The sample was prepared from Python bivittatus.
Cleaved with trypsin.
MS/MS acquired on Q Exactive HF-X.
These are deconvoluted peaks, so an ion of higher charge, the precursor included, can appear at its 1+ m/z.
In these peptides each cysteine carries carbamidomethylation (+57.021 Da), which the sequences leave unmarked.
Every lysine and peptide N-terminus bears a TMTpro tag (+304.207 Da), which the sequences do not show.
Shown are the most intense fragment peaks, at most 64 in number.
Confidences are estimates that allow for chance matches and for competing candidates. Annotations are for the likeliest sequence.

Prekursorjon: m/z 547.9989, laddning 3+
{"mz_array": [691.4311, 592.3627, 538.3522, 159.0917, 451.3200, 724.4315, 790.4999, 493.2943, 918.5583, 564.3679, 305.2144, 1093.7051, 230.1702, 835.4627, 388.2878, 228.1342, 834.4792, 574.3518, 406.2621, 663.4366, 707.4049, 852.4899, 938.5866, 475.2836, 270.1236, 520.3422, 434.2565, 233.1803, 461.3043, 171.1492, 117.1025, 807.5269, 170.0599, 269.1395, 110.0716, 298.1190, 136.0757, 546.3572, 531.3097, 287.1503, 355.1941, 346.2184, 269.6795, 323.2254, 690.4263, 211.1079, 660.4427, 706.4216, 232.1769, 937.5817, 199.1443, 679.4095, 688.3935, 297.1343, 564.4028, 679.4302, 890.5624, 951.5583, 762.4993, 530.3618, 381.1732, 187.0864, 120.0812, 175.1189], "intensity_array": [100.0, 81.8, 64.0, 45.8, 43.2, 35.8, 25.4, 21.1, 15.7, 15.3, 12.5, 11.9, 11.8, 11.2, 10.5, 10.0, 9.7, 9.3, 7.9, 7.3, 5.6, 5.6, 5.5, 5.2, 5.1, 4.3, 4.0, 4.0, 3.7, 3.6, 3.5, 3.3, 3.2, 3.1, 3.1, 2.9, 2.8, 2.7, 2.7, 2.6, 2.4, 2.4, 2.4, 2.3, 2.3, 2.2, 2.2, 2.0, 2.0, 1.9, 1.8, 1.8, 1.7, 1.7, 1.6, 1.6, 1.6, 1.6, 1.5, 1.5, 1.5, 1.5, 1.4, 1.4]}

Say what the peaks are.
- y1, 451.3200
- y2, 538.3522
- y2 2+, 269.6795
- y3, 724.4315
- y4, 852.4899
- y5, 951.5583
- b1, 406.2621
- b2, 493.2943
- b3, 592.3627
- b4, 691.4311
- b5, 790.4999
- b6, 918.5583
- y2-H2O, 520.3422
- y3-H2O, 706.4216
- y3-NH3, 707.4049
- y4-H2O, 834.4792
- y4-NH3, 835.4627
- b2-H2O, 475.2836
- b3-H2O, 574.3518
- a3, 564.3679
- a4, 663.4366
- a5, 762.4993
- a6, 890.5624
- internal-VV-CO, 171.1492
- internal-VV, 199.1443
- internal-VQ, 228.1342
- W immonium, 159.0917
- intact tag, 305.2144

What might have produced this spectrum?
* TSVVVQWSK: 0.99

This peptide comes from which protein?
Myomesin-3 (MYOM3, A0A9F2N3M7), residues 598 to 606.

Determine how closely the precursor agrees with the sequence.
+0.1 ppm, based on a calculated m/z of 547.9988.

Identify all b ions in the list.
b1, b2, b3, b4, b5 and b6.

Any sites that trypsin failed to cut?
Missed cleavages: none.